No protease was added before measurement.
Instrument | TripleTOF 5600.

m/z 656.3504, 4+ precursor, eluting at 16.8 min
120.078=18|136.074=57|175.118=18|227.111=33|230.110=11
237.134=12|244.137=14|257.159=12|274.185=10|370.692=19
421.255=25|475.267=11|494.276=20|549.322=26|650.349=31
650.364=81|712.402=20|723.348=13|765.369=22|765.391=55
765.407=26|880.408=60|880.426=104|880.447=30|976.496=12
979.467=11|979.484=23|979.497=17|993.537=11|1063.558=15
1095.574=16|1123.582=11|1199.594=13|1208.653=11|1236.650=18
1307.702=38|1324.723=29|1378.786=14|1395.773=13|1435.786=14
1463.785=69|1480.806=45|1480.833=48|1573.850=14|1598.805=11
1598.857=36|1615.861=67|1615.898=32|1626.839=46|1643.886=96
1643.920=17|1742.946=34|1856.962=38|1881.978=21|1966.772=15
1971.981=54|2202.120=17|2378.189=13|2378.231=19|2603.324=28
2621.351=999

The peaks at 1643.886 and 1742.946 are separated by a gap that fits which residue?
Taking the difference yields 99.060, in agreement with valine (V), residue mass 99.068.

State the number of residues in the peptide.
Its length is 23 residues.

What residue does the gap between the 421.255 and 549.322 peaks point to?
gap=128.067; residue=glutamine (Q); residue mass=128.059

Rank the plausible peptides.
#1 SRPGRGEPRFIAVGYVDDTQFVR | 99%

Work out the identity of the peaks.
imm(F) 120.078 | imm(Y) 136.074 | y(1) 175.118 | b(2)-NH3 227.111 | b(2) 244.137 | y(2)-NH3 257.159 | y(2) 274.185 | b(7)²⁺ 370.692 | y(3) 421.255 | b(13)³⁺ 475.267 | b(14)³⁺ 494.276 | y(4) 549.322 | y(5) 650.364 | b(13)²⁺ 712.402 | b(7)-NH3 723.348 | y(6) 765.391 | y(7) 880.408 | b(9)-NH3 976.496 | y(8) 979.484 | b(9) 993.537 | b(10)-NH3 1123.582 | y(10) 1199.594 | b(11)-NH3 1236.650 | b(12)-NH3 1307.702 | b(12) 1324.723 | b(14)-NH3 1463.785 | b(14) 1480.806 | a(15) 1615.898 | b(15)-NH3 1626.839 | b(15) 1643.886 | b(16) 1742.946 | b(20) 2202.120